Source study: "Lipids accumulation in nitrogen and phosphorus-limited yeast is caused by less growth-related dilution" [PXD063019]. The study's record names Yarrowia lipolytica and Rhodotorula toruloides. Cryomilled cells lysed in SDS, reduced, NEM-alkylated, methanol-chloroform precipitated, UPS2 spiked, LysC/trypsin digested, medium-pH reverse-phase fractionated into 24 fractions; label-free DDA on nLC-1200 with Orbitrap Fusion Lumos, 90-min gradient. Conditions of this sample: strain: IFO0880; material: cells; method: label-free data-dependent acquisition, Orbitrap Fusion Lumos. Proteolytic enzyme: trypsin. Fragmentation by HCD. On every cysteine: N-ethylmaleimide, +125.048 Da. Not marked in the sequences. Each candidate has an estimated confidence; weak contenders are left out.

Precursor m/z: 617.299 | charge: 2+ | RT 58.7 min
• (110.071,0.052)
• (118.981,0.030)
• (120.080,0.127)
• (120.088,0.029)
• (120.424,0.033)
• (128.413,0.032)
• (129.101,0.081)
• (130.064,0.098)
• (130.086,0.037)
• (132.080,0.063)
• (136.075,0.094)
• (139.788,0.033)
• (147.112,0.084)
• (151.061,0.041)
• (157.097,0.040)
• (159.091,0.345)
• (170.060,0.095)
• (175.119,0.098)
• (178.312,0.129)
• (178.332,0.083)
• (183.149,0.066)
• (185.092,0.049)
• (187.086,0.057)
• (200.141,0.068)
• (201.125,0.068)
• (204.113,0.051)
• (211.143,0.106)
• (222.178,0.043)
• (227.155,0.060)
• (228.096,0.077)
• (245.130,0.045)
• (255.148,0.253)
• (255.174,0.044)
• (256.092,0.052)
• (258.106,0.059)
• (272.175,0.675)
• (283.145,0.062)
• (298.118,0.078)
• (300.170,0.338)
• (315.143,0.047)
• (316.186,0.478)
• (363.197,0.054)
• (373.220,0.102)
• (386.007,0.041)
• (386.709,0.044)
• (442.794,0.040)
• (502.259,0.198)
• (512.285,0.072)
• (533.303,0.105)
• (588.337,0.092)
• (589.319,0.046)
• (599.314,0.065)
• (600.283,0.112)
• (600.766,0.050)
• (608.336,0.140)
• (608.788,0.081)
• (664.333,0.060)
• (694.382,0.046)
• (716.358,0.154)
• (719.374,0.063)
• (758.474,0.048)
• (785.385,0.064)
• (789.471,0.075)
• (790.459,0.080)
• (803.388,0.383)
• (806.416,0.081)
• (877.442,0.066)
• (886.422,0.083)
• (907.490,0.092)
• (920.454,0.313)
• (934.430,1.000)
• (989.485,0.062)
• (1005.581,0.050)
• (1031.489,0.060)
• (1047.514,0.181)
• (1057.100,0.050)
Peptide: WLMSVDEPTR
Confidence: high
PTMs: none | Calculated monoisotopic mass: 1232.5860 Da | Intensity explained: 42% | Cleavages seen: 7 of 9 | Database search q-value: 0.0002 | Residues whose order the peaks leave open: V5-D6, P8-T9
Explained peaks:
934.430 → y8
272.175 → a2
803.388 → y7
159.091 → Imm-W
300.170 → b2
502.259 → y4
1047.514 → y9
716.358 → y6
373.220 → y3
175.119 → y1
608.788 → precursor-NH3(2+)
785.385 → y7-H2O
245.130 → int. LM